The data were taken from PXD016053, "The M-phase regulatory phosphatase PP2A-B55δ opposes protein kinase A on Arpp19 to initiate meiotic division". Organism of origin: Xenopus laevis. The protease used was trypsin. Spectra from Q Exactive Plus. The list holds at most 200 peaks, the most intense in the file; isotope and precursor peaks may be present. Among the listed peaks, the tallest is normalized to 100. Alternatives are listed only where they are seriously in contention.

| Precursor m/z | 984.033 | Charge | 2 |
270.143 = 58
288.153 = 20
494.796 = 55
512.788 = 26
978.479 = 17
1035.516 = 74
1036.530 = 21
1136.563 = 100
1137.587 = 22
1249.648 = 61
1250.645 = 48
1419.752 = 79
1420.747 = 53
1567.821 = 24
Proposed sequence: TSVLFGLLTGAENQFITR (prob. 90%)
Modified residues: none
Bond coverage: 5 of 17
Protein's organism: Xenopus laevis
Precursor neutral mass: 1966.051 Da
Order not shown by the fragments: T1-V3, L4-F5, G6-L7, G10-R18
Labelled peaks: 1136.563 [y10], 1419.752 [y13], 1035.516 [y9], 1249.648 [y11], 270.143 [b3-H2O], 1420.747 [y13 13C], 1250.645 [y11 13C], 288.153 [b3]